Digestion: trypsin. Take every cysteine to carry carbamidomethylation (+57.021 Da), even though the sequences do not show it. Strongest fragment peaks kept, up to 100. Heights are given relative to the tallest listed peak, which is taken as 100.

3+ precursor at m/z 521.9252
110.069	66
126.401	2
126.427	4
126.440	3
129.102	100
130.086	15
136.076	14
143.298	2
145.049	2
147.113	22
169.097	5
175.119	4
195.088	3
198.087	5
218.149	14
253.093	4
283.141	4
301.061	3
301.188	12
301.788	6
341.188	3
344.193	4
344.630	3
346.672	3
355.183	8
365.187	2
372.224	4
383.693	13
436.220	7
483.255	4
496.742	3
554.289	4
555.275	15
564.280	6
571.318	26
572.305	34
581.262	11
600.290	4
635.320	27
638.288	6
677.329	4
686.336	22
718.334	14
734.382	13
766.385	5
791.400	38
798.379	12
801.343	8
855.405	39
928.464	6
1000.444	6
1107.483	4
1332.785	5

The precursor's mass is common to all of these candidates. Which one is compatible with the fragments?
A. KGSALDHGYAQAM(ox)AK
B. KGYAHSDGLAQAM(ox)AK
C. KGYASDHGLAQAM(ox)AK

A; KGSALDHGYAQAM(ox)AK.

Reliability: 99%
Fragment matches: 110.07 is imm H; 129.10 is y1-H2O; 130.09 is y1-NH3; 136.08 is imm Y; 147.11 is y1; 169.10 is b2-NH3; 195.09 is internal HG; 218.15 is y2; 253.09 is internal DH; 301.19 is y3-CH4SO; 344.19 is b4; 346.67 is b7-NH3++; 355.18 is b7++; 365.19 is y3; 372.22 is y4-CH4SO; 383.69 is b8++; 436.22 is y4; 496.74 is y9++; 554.29 is b6-H2O; 555.28 is b6-NH3; 564.28 is y5; 571.32 is y6-CH4SO; 572.31 is b6; 600.29 is b12++; 635.32 is y6; 686.34 is y14-CH4SO++; 718.33 is y14++; 734.38 is y7-CH4SO; 766.39 is b8; 791.40 is y8-CH4SO; 798.38 is y7; 855.41 is y8; 928.46 is y9-CH4SO; 1107.48 is y10